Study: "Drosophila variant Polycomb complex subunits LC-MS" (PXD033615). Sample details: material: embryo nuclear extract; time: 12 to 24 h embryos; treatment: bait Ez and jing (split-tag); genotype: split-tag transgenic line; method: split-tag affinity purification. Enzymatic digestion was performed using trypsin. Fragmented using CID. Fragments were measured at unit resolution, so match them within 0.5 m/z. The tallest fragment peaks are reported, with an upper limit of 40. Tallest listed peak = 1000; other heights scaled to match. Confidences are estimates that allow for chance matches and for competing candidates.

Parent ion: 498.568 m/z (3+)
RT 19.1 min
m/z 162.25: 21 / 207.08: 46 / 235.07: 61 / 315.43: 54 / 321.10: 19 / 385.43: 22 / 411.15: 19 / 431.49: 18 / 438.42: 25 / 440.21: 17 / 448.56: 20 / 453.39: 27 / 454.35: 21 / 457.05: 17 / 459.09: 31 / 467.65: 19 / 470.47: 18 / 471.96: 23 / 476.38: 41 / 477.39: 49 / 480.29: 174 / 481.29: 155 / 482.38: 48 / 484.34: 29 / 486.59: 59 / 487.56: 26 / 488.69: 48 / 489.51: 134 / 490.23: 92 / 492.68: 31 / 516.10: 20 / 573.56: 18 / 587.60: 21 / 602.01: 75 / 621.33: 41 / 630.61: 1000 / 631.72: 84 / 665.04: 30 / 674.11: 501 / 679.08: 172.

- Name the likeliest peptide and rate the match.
  FSGGDQDEATPNKK
Estimated probability: 0.99

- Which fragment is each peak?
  [(207.08, "a2"), (235.07, "b2"), (630.61, "y12(2+)"), (674.11, "y13(2+)")]

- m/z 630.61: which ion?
  The ion y12(2+) accounts for m/z 630.61: the last 12 residues (GGDQDEATPNKK), charge 2+.

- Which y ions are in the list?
  y12 and y13.

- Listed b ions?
  b2.